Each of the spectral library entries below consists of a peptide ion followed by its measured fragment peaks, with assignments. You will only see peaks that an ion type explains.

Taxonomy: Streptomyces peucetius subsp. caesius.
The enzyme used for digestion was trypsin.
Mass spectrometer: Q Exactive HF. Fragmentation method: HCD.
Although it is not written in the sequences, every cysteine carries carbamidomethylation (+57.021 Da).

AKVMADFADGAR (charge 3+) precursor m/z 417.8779
88.040   6% immonium D;
104.054   5% immonium M;
112.087   7% immonium R-NH3;
120.081   100% immonium F;
158.093   19% y1-NH3+;
173.056   6% int. DG;
175.119   61% y1+;
200.140   11% b2+;
203.121   5% int. VM-CO;
231.116   7% int. VM;
244.093   5% int. ADG;
286.150   6% y3-NH3+;
299.208   8% b3+;
303.178   77% y3+;
400.192   5% y4-H2O+;
401.178   4% y4-NH3+;
466.218   6% b9-H2O++;
489.242   29% y5+;
616.315   13% b6+;
763.377   5% b7+
Estimated probability: 98%